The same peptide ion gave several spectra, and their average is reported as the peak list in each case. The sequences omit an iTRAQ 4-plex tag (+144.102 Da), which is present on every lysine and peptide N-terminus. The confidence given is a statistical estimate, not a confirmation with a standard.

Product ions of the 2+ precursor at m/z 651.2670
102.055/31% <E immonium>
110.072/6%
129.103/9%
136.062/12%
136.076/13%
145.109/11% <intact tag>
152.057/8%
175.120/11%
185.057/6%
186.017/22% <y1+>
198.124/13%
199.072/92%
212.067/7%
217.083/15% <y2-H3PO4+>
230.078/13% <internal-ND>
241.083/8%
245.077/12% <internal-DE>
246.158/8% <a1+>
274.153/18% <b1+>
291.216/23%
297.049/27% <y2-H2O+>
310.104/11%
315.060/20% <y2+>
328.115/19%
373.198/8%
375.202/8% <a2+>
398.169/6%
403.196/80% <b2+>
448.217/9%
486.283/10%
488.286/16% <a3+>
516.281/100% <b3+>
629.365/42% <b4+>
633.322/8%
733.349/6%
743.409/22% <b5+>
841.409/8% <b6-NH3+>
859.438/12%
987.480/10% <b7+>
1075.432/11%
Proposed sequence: EEILNDEES(+79.97) - 99%
PTMs: phosphorylation on S9 | Backbone bonds with an ion: 7 of 8

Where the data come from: Organism(s): Plasmodium falciparum. Fragmentation = HCD.